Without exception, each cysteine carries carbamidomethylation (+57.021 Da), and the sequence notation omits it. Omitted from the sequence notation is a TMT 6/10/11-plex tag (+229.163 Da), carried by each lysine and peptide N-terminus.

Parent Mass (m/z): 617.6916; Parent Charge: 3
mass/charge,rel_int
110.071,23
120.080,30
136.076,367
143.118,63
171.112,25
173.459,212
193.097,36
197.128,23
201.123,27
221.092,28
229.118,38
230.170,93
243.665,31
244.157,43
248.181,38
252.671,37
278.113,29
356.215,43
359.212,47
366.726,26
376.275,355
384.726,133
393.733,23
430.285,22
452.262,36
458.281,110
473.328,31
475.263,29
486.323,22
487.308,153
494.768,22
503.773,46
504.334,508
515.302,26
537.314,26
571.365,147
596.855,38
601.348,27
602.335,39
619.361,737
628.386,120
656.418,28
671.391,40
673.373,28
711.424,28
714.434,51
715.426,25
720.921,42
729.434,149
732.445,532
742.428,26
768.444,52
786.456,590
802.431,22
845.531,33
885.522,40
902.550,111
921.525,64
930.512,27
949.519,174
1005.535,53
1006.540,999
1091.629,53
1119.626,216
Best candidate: EVIGTGYGILDQK, confident
Mods: only the fixed ones | Elemental formula: C78[13C]8H141N17[15N]2O25 | Error: -1.4 ppm | Intensity explained: 85% | Protein's organism: Homo sapiens | Observed mass: 1850.053 Da
Fragment annotation:
1006.54 → b8
619.36 → y3
786.46 → b6
732.45 → y4
504.33 → y2
136.08 → Imm-Y
376.28 → y1
1119.63 → b9
949.52 → b7
487.31 → y2-NH3
729.43 → b5
571.37 → b3
628.39 → b4
902.55 → y6
458.28 → b2
230.17 → tag ion
921.53 → a7
143.12 → IG-CO internal
1091.63 → a9
768.44 → b6-H2O
714.43 → y4-H2O
359.21 → b1
244.16 → y2-NH3++
885.52 → y6-NH3
602.34 → y3-NH3
229.12 → LD internal
252.67 → y2++
193.10 → GY-CO internal
845.53 → y5
278.11 → GYG internal
711.42 → b5-H2O
221.09 → GY internal
201.12 → LD-CO internal
601.35 → y3-H2O
366.73 → y4++
171.11 → IG internal
486.32 → y2-H2O
430.29 → a2

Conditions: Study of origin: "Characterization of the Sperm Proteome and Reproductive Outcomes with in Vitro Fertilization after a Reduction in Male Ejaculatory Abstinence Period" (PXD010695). The sample under study is from Homo sapiens. Recorded for this sample: material: sperm from semen; clinical group: normal. Proteolysis: trypsin. Precursors were fragmented using HCD; instrument: Orbitrap Fusion.